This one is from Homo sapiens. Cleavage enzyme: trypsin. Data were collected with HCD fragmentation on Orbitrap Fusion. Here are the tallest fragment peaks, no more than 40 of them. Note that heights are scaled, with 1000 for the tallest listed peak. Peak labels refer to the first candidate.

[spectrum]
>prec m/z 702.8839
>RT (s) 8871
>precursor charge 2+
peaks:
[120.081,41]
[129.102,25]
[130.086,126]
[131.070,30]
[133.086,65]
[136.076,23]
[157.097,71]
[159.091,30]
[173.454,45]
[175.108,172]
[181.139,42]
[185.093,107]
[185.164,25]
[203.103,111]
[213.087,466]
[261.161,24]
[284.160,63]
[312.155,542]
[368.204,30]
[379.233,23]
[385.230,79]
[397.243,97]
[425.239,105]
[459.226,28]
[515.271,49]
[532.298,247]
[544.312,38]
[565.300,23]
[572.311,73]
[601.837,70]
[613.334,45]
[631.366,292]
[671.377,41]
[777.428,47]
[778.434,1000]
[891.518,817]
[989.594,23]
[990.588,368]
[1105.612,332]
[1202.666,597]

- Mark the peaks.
  immonium F at 120.08 | a(2) at 175.11 | y(1) at 181.14 | b(2)-H2O at 185.09 | b(2) at 203.10 | int PD at 213.09 | int IF at 261.16 | int PDV at 312.16 | y(3)-NH3 at 368.20 | y(3) at 385.23 | int PDVI at 425.24 | y(4)-NH3 at 515.27 | y(4) at 532.30 | int PDVIF at 572.31 | y(10)++ at 601.84 | y(5) at 631.37 | int PDVIFV at 671.38 | y(6) at 778.43 | y(7) at 891.52 | y(8) at 990.59 | y(9) at 1105.61 | y(10) at 1202.67

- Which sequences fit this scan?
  {"TTPDVIFVFGFR[Label:13C(6)]": "secure"}

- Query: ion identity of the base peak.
  m/z 778.434 corresponds to y(6), i.e. the last 6 residues (FVFGFR), charge 1+.

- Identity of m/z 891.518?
  m/z 891.518: y(7), the last 7 residues (IFVFGFR), charge 1+.